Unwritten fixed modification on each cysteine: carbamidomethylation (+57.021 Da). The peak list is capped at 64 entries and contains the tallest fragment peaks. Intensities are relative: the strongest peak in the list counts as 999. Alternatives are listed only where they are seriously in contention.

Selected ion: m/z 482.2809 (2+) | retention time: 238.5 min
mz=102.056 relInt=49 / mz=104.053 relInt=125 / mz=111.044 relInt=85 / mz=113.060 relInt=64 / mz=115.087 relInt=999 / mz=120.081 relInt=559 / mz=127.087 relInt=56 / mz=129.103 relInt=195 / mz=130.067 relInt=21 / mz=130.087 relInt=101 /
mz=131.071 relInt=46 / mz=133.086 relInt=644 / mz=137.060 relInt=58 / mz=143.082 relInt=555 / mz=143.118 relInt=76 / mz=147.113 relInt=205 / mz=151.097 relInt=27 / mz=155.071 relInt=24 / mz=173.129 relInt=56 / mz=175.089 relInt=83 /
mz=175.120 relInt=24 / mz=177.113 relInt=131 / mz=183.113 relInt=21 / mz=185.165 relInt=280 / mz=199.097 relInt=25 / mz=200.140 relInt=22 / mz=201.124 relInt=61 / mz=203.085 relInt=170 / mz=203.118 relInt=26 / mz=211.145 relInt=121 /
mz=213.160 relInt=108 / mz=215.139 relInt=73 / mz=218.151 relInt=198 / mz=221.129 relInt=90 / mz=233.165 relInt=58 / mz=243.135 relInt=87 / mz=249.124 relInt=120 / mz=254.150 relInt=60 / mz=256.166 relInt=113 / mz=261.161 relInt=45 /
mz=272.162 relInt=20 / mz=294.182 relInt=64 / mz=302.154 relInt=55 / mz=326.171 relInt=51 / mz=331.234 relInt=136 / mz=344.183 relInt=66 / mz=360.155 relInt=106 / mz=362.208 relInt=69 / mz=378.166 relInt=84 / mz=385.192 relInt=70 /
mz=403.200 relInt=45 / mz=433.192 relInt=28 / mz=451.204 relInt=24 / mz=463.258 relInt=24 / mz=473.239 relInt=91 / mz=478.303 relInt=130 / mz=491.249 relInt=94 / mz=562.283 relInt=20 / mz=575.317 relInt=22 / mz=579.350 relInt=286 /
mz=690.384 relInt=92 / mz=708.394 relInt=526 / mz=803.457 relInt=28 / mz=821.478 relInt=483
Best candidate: [Carbamyl]-VLETFLAK
Confidence in the match: confident, 99%
Modifications: carbamylation on the N-terminus
Elemental formula: C45H74N10O13
Calculated monoisotopic mass: 962.5437 Da
Precursor error: +3.7 ppm
Organism: Homo sapiens
Order taken from the database: none
Annotation: 102.056 (imm E), 115.087 (a1), 120.081 (imm F), 129.103 (y1-H2O), 130.087 (y1-NH3), 143.082 (b1), 147.113 (y1), 200.140 (y2-H2O), 201.124 (y2-NH3), 215.139 (internal LE-CO), 218.151 (y2), 221.129 (internal TF-CO), 233.165 (internal FL-CO), 243.135 (internal LE), 249.124 (internal TF), 256.166 (b2), 261.161 (internal FL), 326.171 (internal LET-H2O), 331.234 (y3), 344.183 (internal LET), 360.155 (internal ETF-H2O), 362.208 (internal TFL), 378.166 (internal ETF), 478.303 (y4), 491.249 (internal LETF), 579.350 (y5), 690.384 (y6-H2O), 708.394 (y6), 821.478 (y7)

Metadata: This sample is of Homo sapiens origin. Experimental condition: material: cell line; strain: IGROV1. The digestion used trypsin. Precursors were fragmented using HCD.